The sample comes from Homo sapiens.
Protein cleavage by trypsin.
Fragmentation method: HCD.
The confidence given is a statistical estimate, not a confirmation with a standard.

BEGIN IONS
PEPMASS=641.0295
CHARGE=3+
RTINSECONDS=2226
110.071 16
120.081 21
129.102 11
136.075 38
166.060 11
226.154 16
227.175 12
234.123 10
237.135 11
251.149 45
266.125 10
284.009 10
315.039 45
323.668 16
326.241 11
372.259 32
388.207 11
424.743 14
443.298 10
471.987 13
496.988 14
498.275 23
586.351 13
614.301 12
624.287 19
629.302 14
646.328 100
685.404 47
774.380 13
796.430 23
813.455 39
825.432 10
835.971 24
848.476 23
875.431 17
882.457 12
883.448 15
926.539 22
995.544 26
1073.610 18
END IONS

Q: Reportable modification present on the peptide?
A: Modifications to report: none.

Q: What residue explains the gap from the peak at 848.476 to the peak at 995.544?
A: Measured gap 147.068 versus residue mass 147.068: a match to phenylalanine (F).

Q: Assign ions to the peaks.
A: {"110.071": "imm(H)", "120.081": "imm(F)", "129.102": "y1-H2O", "136.075": "imm(Y)", "226.154": "int PK", "237.135": "int HV", "251.149": "b2", "372.259": "y3", "388.207": "b3", "424.743": "b7++", "443.298": "y4", "498.275": "b8++", "796.430": "y7-NH3", "813.455": "y7", "835.971": "y14++", "848.476": "b7", "926.539": "y8", "995.544": "b8", "1073.610": "y9"}

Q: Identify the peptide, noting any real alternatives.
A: LHHVVVYFIQNQAPKK [very high]